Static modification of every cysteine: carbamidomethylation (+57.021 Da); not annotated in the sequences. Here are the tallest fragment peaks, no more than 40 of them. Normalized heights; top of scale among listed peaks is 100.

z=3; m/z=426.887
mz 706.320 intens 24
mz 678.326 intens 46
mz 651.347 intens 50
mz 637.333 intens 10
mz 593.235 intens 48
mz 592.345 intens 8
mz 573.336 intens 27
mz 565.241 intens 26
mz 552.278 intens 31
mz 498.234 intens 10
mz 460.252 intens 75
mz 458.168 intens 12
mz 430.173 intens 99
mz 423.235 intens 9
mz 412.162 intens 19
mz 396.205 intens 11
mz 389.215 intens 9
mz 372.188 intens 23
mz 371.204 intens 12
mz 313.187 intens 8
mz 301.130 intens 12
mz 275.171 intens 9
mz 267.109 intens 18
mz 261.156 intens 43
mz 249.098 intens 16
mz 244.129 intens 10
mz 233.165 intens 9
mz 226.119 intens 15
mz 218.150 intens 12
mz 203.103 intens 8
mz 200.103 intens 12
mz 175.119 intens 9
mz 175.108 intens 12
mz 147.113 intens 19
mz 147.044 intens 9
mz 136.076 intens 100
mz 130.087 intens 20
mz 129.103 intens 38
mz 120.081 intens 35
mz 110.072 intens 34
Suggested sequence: YEHYIIAQNK, probability 0.98
Elemental formula: C59H87N15O17 | Calculated mass: 1277.6404 Da | Explained intensity: 74% | Backbone bonds with an ion: 7 of 9 | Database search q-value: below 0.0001 | From protein: tRNA uridine 5-carboxymethylaminomethyl modification enzyme MnmG (mnmG, A0A0B7H0N6) | Neutral mass: 1277.639 Da | Order not fixed by the main ion series: Y1-H3
Peaks accounted for: 147.113 (y1); 261.156 (y2); 389.215 (y3); 460.252 (y4); 573.336 (y5); 430.173 (b3); 593.235 (b4); 706.320 (b5); 129.103 (y1-H2O); 130.087 (y1-NH3); 244.129 (y2-NH3); 371.204 (y3-H2O); 372.188 (y3-NH3); 412.162 (b3-H2O); 565.241 (a4); 678.326 (a5); 200.103 (internal AQ); 249.098 (internal EH-H2O); 267.109 (internal EH); 301.130 (internal HY); 313.187 (internal IAQ); 110.072 (imm H); 136.076 (imm Y)

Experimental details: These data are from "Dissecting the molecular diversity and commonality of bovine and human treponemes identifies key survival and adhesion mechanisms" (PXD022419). Sample conditions: organism: Treponema phagedenis; material: cell pellet. Cleavage enzyme: trypsin. MS/MS acquired on Q Exactive.